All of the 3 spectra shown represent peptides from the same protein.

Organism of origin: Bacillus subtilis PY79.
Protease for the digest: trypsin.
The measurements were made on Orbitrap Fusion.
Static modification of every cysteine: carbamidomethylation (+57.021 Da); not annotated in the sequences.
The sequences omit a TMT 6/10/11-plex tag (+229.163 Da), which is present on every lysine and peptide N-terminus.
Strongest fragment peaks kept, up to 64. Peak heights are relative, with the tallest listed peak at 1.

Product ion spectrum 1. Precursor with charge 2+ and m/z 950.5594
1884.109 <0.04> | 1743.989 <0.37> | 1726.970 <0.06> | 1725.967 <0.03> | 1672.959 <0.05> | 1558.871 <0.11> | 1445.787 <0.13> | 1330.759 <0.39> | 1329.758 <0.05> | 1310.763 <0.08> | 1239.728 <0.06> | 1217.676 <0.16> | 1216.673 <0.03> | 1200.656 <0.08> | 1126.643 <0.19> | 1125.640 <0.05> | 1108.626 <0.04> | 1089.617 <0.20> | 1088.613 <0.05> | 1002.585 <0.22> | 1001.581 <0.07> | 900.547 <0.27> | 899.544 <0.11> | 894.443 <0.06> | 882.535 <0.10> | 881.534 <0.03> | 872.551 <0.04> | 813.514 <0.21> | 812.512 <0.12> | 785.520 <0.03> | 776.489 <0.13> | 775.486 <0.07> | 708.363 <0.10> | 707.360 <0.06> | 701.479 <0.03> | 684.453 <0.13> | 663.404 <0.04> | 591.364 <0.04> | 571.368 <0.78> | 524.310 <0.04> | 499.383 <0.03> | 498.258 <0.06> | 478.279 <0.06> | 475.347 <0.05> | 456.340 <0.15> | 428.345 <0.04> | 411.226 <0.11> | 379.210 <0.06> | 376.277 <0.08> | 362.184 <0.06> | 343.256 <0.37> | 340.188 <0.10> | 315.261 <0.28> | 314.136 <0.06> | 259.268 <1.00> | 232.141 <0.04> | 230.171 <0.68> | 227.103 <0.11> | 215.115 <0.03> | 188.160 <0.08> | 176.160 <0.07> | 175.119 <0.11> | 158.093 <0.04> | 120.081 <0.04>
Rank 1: LLDIQSPELAIVFGR [almost certain]
Fragment assignments:
1884.109 <0.04> [n/a] | 1743.989 <0.37> [n/a] | 1726.970 <0.06> [n/a] | 1725.967 <0.03> [n/a] | 1672.959 <0.05> [n/a] | 1558.871 <0.11> [n/a] | 1445.787 <0.13> [n/a] | 1330.759 <0.39> [n/a] | 1329.758 <0.05> [y12] | 1310.763 <0.08> [n/a] | 1239.728 <0.06> [n/a] | 1217.676 <0.16> [n/a] | 1216.673 <0.03> [y11] | 1200.656 <0.08> [n/a] | 1126.643 <0.19> [n/a] | 1125.640 <0.05> [b8] | 1108.626 <0.04> [n/a] | 1089.617 <0.20> [n/a] | 1088.613 <0.05> [y10] | 1002.585 <0.22> [n/a] | 1001.581 <0.07> [y9] | 900.547 <0.27> [n/a] | 899.544 <0.11> [b6] | 894.443 <0.06> [n/a] | 882.535 <0.10> [n/a] | 881.534 <0.03> [b6-H2O] | 872.551 <0.04> [n/a] | 813.514 <0.21> [n/a] | 812.512 <0.12> [b5] | 785.520 <0.03> [n/a] | 776.489 <0.13> [n/a] | 775.486 <0.07> [y7] | 708.363 <0.10> [n/a] | 707.360 <0.06> [n/a] | 701.479 <0.03> [n/a] | 684.453 <0.13> [b4] | 663.404 <0.04> [n/a] | 591.364 <0.04> [y5] | 571.368 <0.78> [b3] | 524.310 <0.04> [int. PELAI] | 499.383 <0.03> [n/a] | 498.258 <0.06> [n/a] | 478.279 <0.06> [y4] | 475.347 <0.05> [n/a] | 456.340 <0.15> [b2] | 428.345 <0.04> [a2] | 411.226 <0.11> [int. PELA] | 379.210 <0.06> [y3] | 376.277 <0.08> [n/a] | 362.184 <0.06> [y3-NH3] | 343.256 <0.37> [b1] | 340.188 <0.10> [int. PEL] | 315.261 <0.28> [a1] | 314.136 <0.06> [int. SPE] | 259.268 <1.00> [n/a] | 232.141 <0.04> [y2] | 230.171 <0.68> [cleaved tag] | 227.103 <0.11> [n/a] | 215.115 <0.03> [y2-NH3] | 188.160 <0.08> [n/a] | 176.160 <0.07> [n/a] | 175.119 <0.11> [y1] | 158.093 <0.04> [y1-NH3] | 120.081 <0.04> [imm F]

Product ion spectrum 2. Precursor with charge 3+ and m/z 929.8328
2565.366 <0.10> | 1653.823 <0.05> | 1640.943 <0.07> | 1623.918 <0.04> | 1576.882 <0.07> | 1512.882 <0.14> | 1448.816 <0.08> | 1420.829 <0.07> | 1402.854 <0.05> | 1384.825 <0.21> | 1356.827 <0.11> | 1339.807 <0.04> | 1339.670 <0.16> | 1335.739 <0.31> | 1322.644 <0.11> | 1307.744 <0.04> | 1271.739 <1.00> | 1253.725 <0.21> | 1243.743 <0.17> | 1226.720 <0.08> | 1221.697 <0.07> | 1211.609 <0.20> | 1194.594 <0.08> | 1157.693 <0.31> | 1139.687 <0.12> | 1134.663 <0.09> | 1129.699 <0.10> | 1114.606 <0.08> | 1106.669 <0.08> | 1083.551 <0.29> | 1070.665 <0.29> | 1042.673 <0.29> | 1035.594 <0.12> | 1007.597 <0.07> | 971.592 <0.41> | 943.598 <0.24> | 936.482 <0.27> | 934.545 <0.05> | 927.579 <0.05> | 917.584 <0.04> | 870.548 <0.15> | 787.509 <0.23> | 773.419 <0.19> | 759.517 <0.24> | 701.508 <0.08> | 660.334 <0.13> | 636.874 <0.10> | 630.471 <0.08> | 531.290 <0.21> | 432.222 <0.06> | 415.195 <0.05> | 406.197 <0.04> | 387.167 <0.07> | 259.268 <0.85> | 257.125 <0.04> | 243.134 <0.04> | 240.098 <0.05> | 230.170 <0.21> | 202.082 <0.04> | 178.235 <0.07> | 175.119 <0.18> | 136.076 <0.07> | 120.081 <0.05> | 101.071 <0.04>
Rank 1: AKEM[Oxidation]TVSNIQQFYLEVQER [almost certain]
Fragment assignments:
2565.366 <0.10> [n/a] | 1653.823 <0.05> [y13] | 1640.943 <0.07> [b11-CH4SO] | 1623.918 <0.04> [n/a] | 1576.882 <0.07> [b10] | 1512.882 <0.14> [b10-CH4SO] | 1448.816 <0.08> [b9] | 1420.829 <0.07> [a9] | 1402.854 <0.05> [n/a] | 1384.825 <0.21> [b9-CH4SO] | 1356.827 <0.11> [n/a] | 1339.807 <0.04> [n/a] | 1339.670 <0.16> [y10] | 1335.739 <0.31> [b8] | 1322.644 <0.11> [y10-NH3] | 1307.744 <0.04> [a8] | 1271.739 <1.00> [b8-CH4SO] | 1253.725 <0.21> [n/a] | 1243.743 <0.17> [n/a] | 1226.720 <0.08> [n/a] | 1221.697 <0.07> [b7] | 1211.609 <0.20> [y9] | 1194.594 <0.08> [y9-NH3] | 1157.693 <0.31> [b7-CH4SO] | 1139.687 <0.12> [n/a] | 1134.663 <0.09> [b6] | 1129.699 <0.10> [n/a] | 1114.606 <0.08> [n/a] | 1106.669 <0.08> [a6] | 1083.551 <0.29> [y8] | 1070.665 <0.29> [b6-CH4SO] | 1042.673 <0.29> [n/a] | 1035.594 <0.12> [b5] | 1007.597 <0.07> [a5] | 971.592 <0.41> [b5-CH4SO] | 943.598 <0.24> [n/a] | 936.482 <0.27> [y7] | 934.545 <0.05> [b4] | 927.579 <0.05> [n/a] | 917.584 <0.04> [n/a] | 870.548 <0.15> [b4-CH4SO] | 787.509 <0.23> [b3] | 773.419 <0.19> [y6] | 759.517 <0.24> [a3] | 701.508 <0.08> [n/a] | 660.334 <0.13> [y5] | 636.874 <0.10> [n/a] | 630.471 <0.08> [a2] | 531.290 <0.21> [y4] | 432.222 <0.06> [y3] | 415.195 <0.05> [y3-NH3] | 406.197 <0.04> [int. YLE] | 387.167 <0.07> [n/a] | 259.268 <0.85> [n/a] | 257.125 <0.04> [n/a] | 243.134 <0.04> [n/a] | 240.098 <0.05> [n/a] | 230.170 <0.21> [cleaved tag] | 202.082 <0.04> [n/a] | 178.235 <0.07> [n/a] | 175.119 <0.18> [y1] | 136.076 <0.07> [imm Y] | 120.081 <0.05> [imm F] | 101.071 <0.04> [imm Q]

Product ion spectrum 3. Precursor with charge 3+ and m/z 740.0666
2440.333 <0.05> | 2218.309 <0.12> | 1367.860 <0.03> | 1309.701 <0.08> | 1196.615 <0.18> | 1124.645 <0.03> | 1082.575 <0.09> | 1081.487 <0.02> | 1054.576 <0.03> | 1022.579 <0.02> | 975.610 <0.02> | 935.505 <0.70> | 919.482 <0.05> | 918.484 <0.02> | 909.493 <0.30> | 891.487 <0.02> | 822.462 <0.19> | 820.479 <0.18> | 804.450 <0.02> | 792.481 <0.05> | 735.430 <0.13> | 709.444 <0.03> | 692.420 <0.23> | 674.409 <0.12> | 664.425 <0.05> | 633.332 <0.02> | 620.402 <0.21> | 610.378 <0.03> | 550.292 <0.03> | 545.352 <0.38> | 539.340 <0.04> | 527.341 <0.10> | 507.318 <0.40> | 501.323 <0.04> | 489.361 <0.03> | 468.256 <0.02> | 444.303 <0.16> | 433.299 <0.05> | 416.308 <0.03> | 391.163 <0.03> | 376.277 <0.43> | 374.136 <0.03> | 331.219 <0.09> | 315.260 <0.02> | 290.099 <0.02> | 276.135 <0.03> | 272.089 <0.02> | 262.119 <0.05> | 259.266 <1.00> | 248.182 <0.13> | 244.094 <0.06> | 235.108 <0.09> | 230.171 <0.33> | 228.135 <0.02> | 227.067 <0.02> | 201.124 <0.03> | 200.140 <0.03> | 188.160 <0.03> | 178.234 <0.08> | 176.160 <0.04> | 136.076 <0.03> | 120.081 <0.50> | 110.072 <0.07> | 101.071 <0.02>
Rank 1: TITFQDFNLSSDLMK [almost certain]
Fragment assignments:
2440.333 <0.05> [n/a] | 2218.309 <0.12> [n/a] | 1367.860 <0.03> [n/a] | 1309.701 <0.08> [b9] | 1196.615 <0.18> [b8] | 1124.645 <0.03> [n/a] | 1082.575 <0.09> [b7] | 1081.487 <0.02> [n/a] | 1054.576 <0.03> [a7] | 1022.579 <0.02> [y7] | 975.610 <0.02> [n/a] | 935.505 <0.70> [b6] | 919.482 <0.05> [n/a] | 918.484 <0.02> [b6-NH3] | 909.493 <0.30> [y6] | 891.487 <0.02> [y6-H2O] | 822.462 <0.19> [y5] | 820.479 <0.18> [b5] | 804.450 <0.02> [y5-H2O] | 792.481 <0.05> [a5] | 735.430 <0.13> [y4] | 709.444 <0.03> [n/a] | 692.420 <0.23> [b4] | 674.409 <0.12> [b4-H2O] | 664.425 <0.05> [a4] | 633.332 <0.02> [n/a] | 620.402 <0.21> [y3] | 610.378 <0.03> [n/a] | 550.292 <0.03> [n/a] | 545.352 <0.38> [b3] | 539.340 <0.04> [n/a] | 527.341 <0.10> [b3-H2O] | 507.318 <0.40> [y2] | 501.323 <0.04> [n/a] | 489.361 <0.03> [n/a] | 468.256 <0.02> [n/a] | 444.303 <0.16> [b2] | 433.299 <0.05> [n/a] | 416.308 <0.03> [a2] | 391.163 <0.03> [int. FQD] | 376.277 <0.43> [y1] | 374.136 <0.03> [n/a] | 331.219 <0.09> [b1] | 315.260 <0.02> [n/a] | 290.099 <0.02> [int. SSD] | 276.135 <0.03> [int. FQ] | 272.089 <0.02> [int. SSD-H2O] | 262.119 <0.05> [int. FN] | 259.266 <1.00> [n/a] | 248.182 <0.13> [n/a] | 244.094 <0.06> [int. QD] | 235.108 <0.09> [n/a] | 230.171 <0.33> [cleaved tag] | 228.135 <0.02> [int. NL] | 227.067 <0.02> [n/a] | 201.124 <0.03> [int. LS] | 200.140 <0.03> [int. NL-CO] | 188.160 <0.03> [n/a] | 178.234 <0.08> [n/a] | 176.160 <0.04> [n/a] | 136.076 <0.03> [n/a] | 120.081 <0.50> [imm F] | 110.072 <0.07> [n/a] | 101.071 <0.02> [imm Q]

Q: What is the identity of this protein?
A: DEAD-box ATP-dependent RNA helicase CshA (cshA, P96614).

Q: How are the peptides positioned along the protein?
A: TITFQDFNLSSDLMK (2-16), AKEMTVSNIQQFYLEVQER (208-226), LLDIQSPELAIVFGR (235-249).

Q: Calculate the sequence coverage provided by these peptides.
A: The peptides cover 49 of the 494 residues, i.e. 10%.